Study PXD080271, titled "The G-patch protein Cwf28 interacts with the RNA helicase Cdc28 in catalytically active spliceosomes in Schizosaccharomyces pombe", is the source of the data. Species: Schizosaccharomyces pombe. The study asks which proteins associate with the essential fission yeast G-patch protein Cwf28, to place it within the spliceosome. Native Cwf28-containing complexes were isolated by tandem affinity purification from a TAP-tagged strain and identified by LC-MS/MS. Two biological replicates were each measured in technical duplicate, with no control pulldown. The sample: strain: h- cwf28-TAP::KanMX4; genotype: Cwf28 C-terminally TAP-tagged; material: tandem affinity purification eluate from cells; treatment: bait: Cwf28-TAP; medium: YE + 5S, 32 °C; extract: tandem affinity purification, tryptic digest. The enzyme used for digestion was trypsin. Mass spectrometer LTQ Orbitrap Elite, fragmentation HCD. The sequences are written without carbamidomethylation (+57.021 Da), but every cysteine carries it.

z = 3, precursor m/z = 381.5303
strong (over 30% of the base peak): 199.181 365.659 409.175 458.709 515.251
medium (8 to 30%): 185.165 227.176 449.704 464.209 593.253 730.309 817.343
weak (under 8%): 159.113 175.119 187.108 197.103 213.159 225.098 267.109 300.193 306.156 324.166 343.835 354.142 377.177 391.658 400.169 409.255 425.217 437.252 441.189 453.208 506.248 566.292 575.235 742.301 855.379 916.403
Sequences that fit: {"LLVSHESSDR": "secure"}
Modifications: none
Formula: C47H79N15O18
Precursor mass error: -3.2 ppm
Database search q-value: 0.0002
Source protein: Pre-mRNA-splicing factor sap61 (sap61, O59706)
Stretches of unproven order: S8-D9
Assigned peaks: 458.709 (y8++), 515.251 (y9++), 409.175 (y7++), 199.181 (a2), 365.659 (y6++), 593.253 (y5), 817.343 (y7), 227.176 (b2), 464.209 (y4), 185.165 (internal LV-CO), 730.309 (y6), 449.704 (y8-H2O++), 175.119 (y1), 213.159 (internal LV), 506.248 (y9-H2O++), 400.169 (y7-H2O++), 324.166 (internal VSH), 225.098 (internal SH), 453.208 (internal VSHE), 377.177 (y3), 306.156 (internal VSH-H2O), 187.108 (internal VS), 159.113 (internal VS-CO), 354.142 (internal SHE), 343.835 (y9+++), 267.109 (internal HE), 197.103 (internal SH-CO), 437.252 (internal LVSH), 916.403 (y8), 300.193 (internal LVS)